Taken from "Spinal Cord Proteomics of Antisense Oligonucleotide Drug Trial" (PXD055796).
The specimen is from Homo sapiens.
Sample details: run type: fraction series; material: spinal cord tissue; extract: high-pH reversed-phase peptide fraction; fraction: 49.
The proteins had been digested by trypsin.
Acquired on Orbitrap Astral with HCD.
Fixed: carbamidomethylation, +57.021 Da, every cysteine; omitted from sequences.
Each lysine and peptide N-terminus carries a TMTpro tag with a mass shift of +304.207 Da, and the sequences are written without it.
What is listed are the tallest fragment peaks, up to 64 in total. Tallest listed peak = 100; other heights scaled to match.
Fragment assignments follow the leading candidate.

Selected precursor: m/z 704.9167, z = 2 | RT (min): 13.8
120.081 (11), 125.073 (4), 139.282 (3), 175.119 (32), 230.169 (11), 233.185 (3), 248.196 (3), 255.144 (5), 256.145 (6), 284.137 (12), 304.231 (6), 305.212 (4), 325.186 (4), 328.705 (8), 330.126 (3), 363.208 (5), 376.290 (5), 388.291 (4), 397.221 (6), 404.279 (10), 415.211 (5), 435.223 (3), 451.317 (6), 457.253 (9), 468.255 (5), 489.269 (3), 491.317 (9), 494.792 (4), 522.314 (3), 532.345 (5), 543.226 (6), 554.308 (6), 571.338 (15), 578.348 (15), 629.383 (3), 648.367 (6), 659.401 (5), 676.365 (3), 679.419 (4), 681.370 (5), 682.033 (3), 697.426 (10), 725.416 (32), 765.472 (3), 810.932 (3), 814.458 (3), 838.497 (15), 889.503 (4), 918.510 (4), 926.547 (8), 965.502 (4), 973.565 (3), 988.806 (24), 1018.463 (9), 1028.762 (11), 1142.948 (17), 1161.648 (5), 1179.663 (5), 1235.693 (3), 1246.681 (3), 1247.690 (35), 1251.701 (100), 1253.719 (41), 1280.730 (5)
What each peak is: 175.119 is y1, 571.338 is y4, 918.510 is y7, 404.279 is b1, 491.317 is b2, 578.348 is b3, 725.416 is b4, 838.497 is b5, 457.253 is y3-17, 554.308 is y4-17, 814.458 is y6-17, 376.290 is a1, 397.221 is internal LPW, 435.223 is internal SSFL, 120.081 is Imm-F, 305.212 is cleaved tag
Likeliest peptide: VSSFLPWIR
Posterior probability: 0.99
Other contenders: none in contention
Theoretical neutral mass: 1407.8199 Da
Mass error: -0.8 ppm
Share of listed intensity explained: 29%
Backbone bonds with an ion: 6 of 8
Source protein: Cathepsin G (CTSG, P08311)
Observed mass: 1407.819 Da
Residues the ladder does not order: P6-I8